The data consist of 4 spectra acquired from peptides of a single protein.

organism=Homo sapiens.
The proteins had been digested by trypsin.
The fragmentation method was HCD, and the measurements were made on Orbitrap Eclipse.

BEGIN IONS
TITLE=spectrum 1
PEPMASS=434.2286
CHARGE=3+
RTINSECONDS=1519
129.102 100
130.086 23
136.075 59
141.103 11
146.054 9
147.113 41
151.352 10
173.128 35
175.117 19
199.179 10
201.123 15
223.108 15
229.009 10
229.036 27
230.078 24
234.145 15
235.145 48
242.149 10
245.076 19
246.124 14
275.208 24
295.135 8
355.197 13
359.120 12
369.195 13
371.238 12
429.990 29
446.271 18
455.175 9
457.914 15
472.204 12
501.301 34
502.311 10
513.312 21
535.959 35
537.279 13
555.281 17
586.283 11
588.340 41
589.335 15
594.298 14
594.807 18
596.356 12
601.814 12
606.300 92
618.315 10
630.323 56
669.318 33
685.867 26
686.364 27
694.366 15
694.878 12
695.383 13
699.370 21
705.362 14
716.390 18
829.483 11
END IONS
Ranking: {"LNDELQSPEKK": 0.99}
Annotated peaks: y(1)-H2O = 129.102 | y(1)-NH3 = 130.086 | y(1) = 147.113 | y(4)-H2O^2 = 242.149 | y(2) = 275.208 | internal PEK = 355.197 | internal NDE = 359.120 | b(4)-NH3 = 455.175 | b(4) = 472.204 | y(4) = 501.301 | y(9)^2 = 537.279 | y(5) = 588.340 | y(10)^2 = 594.298 | y(6)-NH3 = 699.370 | y(6) = 716.390 | y(7) = 829.483

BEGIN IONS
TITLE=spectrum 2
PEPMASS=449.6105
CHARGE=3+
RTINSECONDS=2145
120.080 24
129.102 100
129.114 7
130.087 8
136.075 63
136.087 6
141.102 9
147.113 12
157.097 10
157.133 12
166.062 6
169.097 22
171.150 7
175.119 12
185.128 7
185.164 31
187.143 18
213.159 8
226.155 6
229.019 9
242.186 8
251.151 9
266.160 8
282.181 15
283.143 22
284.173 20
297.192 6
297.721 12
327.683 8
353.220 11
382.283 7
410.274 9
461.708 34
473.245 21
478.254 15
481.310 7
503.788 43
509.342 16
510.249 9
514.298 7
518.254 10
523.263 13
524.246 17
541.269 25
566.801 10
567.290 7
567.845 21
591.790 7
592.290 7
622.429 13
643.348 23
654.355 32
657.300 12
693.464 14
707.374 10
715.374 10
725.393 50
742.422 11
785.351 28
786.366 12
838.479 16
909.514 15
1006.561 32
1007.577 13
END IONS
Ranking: {"VLKPAIALQEHK": 0.99}
Annotated peaks: y(1)-H2O = 129.102 | y(1)-NH3 = 130.087 | y(1) = 147.113 | a(2) = 185.164 | b(2) = 213.159 | y(2)-H2O = 266.160 | internal PAI = 282.181 | y(2) = 284.173 | internal KPA = 297.192 | y(5)^2 = 327.683 | internal PAIA = 353.220 | internal LKPA = 410.274 | y(9)^2 = 503.788 | b(5) = 509.342 | y(4)-H2O = 523.263 | y(4)-NH3 = 524.246 | y(4) = 541.269 | b(6) = 622.429 | y(5) = 654.355 | b(7) = 693.464 | y(6)-H2O = 707.374 | y(6) = 725.393 | y(7) = 838.479 | y(8) = 909.514 | y(9) = 1006.561

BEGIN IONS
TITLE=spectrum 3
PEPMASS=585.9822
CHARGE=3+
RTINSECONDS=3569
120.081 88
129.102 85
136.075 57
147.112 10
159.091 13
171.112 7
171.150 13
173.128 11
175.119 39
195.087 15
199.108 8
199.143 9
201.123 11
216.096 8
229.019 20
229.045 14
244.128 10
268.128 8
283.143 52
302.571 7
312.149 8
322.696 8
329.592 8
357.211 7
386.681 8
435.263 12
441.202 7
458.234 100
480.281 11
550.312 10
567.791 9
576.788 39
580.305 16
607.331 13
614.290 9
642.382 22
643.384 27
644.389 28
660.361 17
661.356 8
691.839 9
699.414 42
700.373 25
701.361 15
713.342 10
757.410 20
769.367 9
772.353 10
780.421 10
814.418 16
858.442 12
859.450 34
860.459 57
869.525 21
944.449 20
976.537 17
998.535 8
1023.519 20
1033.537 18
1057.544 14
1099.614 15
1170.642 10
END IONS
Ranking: {"KDIWNTEGILKPADR": 0.99}
Annotated peaks: imm. W = 159.091 | y(1) = 175.119 | b(2) = 244.128 | b(3) = 357.211 | y(8)^2 = 435.263 | y(4)-NH3 = 441.202 | y(4) = 458.234 | y(10)^2 = 550.312 | precursor-NH3^3 = 580.305 | y(11)^2 = 607.331 | y(6) = 699.414 | y(12)^2 = 700.373 | y(14)^2 = 814.418 | y(8) = 869.525 | b(8) = 944.449 | b(9) = 1057.544 | y(10) = 1099.614

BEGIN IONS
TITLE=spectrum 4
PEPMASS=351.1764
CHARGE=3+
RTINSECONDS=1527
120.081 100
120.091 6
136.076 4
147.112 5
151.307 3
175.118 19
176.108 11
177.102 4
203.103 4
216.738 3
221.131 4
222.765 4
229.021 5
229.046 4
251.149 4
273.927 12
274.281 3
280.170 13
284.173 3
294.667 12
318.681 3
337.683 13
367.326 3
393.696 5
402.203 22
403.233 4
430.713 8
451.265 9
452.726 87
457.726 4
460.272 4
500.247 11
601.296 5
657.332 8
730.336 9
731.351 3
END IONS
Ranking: {"FTEDRLDR": 0.99}
Annotated peaks: imm. F = 120.081 | y(1) = 175.118 | a(2) = 221.131 | y(4)^2 = 280.170 | y(5)^2 = 337.683 | y(6)-NH3^2 = 393.696 | y(6)^2 = 402.203 | y(3) = 403.233 | y(7)^2 = 452.726 | internal DRLD = 500.247 | y(5)-NH3 = 657.332

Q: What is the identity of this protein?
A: Ankyrin-3 (ANK3, Q12955).